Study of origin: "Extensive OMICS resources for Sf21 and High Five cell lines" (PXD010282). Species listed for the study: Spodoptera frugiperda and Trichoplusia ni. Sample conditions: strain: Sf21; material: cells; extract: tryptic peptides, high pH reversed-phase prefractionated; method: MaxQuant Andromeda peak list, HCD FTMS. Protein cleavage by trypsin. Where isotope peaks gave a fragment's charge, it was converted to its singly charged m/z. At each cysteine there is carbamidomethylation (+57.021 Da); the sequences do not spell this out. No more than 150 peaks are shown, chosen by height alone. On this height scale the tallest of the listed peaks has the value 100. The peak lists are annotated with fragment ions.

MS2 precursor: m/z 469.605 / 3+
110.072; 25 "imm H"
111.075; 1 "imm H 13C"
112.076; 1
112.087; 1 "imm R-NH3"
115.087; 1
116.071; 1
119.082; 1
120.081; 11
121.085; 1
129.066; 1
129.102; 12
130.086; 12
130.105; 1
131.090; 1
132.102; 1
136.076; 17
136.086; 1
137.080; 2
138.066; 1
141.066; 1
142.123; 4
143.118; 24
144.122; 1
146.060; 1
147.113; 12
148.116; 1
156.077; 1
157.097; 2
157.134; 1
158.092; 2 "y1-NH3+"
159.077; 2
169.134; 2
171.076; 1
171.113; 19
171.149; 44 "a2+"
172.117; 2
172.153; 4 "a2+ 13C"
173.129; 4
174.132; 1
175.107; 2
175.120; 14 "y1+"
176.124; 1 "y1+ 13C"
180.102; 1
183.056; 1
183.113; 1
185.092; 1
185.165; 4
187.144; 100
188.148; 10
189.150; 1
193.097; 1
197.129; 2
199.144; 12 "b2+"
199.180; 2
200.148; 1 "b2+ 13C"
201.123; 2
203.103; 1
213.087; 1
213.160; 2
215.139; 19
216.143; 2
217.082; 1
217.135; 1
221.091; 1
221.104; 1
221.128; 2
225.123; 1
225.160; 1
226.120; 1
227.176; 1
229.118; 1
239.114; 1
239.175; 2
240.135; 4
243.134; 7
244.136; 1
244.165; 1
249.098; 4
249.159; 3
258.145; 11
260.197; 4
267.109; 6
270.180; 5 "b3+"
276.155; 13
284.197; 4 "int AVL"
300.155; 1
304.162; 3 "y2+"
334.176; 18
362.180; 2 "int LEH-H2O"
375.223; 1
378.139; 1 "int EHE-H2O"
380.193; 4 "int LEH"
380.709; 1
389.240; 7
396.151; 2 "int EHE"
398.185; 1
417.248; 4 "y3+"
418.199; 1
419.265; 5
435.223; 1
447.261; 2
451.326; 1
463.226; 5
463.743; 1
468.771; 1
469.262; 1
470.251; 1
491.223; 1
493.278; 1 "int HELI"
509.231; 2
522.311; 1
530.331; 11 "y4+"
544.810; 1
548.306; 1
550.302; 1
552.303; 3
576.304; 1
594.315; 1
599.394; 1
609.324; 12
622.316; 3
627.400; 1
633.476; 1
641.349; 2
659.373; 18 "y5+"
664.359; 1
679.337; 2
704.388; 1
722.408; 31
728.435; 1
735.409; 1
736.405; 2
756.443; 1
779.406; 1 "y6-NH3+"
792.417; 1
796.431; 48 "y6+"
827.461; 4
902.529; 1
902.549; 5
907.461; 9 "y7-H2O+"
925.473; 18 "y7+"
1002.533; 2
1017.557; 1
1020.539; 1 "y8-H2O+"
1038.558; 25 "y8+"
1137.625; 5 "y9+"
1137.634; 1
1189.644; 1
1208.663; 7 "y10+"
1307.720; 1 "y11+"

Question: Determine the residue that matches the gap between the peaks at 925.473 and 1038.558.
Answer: A gap of 113.085 fits leucine or isoleucine (L/I), residue mass 113.084.

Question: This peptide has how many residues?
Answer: The peptide has 12 residues.

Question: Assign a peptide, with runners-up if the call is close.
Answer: VVAVLEHELIER
Posterior probability: 0.99
Competing matches: nothing close

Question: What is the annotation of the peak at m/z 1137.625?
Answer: m/z 1137.625 is labelled y9+, which refers to the last 9 residues (VLEHELIER), charge 1+.